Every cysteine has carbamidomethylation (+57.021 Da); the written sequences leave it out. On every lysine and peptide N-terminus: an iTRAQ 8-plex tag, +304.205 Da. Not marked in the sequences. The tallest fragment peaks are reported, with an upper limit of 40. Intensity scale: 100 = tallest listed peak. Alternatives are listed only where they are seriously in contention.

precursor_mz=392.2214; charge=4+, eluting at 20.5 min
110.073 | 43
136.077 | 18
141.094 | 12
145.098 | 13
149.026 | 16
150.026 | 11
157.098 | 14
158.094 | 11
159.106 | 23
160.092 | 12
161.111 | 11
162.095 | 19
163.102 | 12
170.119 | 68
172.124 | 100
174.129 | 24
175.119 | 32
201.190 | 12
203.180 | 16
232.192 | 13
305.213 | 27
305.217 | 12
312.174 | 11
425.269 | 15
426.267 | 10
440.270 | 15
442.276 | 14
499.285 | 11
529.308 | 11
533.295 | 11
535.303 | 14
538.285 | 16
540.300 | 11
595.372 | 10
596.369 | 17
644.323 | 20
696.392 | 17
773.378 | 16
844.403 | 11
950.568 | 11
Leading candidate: HSDEAALILHR
Confidence: 0.99
Alternatives: none
Mods: only the fixed ones
Bonds covered: 8 of 10
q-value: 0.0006
Species: Felis catus
Observed mass: 1564.856 Da
Annotated peaks: 110.07 [immonium H]; 158.09 [y1-NH3]; 175.12 [y1]; 305.22 [intact tag]; 312.17 [y2]; 425.27 [y3]; 442.28 [b1]; 529.31 [b2]; 644.32 [b3]; 696.39 [b10^2+]; 773.38 [b4]; 844.40 [b5]

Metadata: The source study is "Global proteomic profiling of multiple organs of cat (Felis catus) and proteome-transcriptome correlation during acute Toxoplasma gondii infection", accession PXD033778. Sample species: Felis catus. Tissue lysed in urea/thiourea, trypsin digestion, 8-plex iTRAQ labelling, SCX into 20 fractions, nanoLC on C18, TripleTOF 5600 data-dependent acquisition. Conditions of this sample: time: 7 days post-infection. Digestion of the proteins employed trypsin. Instrument used: TripleTOF 5600.